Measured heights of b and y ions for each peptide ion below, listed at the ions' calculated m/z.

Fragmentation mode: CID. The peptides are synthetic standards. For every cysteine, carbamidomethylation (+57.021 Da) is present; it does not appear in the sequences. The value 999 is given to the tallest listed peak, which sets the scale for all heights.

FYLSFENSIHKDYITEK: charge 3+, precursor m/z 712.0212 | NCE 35
(311.139,100) <b2>
(424.223,20) <b3>
(511.255,10) <b4>
(517.269,20) <y8++>
(653.350,10) <y5>
(674.349,40) <y11++>
(683.843,10) <b11++>
(738.870,70) <y12++>
(812.404,160) <y13++>
(855.920,490) <y14++>
(912.462,999) <y15++>
(994.475,70) <b16++>

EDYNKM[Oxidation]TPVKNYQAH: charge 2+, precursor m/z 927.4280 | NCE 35
(355.172,54) <y3>
(518.236,54) <y4>
(522.183,13) <b4>
(602.793,13) <y10++>
(632.279,162) <y5>
(650.278,81) <b5>
(666.840,67) <y11++>
(723.862,67) <y12++>
(750.345,81) <b12++>
(760.374,230) <y6>
(797.313,216) <b6>
(805.393,999) <y13++>
(849.893,324) <b14++>
(859.442,135) <y7>
(862.907,189) <y14++>
(898.361,122) <b7>
(956.495,419) <y8>
(995.414,27) <b8>
(1057.542,364) <y9>
(1094.482,67) <b9>
(1204.578,162) <y10>
(1222.577,40) <b10>
(1332.673,27) <y11>
(1336.620,54) <b11>
(1499.683,67) <b12>
(1627.742,135) <b13>
(1698.779,108) <b14>

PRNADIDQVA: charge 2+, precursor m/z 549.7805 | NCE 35
(189.123,40) <y2>
(254.161,30) <b2>
(317.182,40) <y3>
(368.204,10) <b3>
(391.693,80) <b7++>
(432.209,40) <y4>
(439.241,40) <b4>
(455.723,999) <b8++>
(505.257,979) <b9++>
(554.268,50) <b5>
(667.352,180) <b6>
(782.379,170) <b7>
(910.438,340) <b8>

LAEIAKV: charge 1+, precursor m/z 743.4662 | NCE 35
(246.181,170) <y2>
(314.171,759) <b3>
(317.218,260) <y3>
(427.255,410) <b4>
(430.302,220) <y4>
(498.292,999) <b5>
(559.345,170) <y5>
(626.387,509) <b6>
(630.382,140) <y6>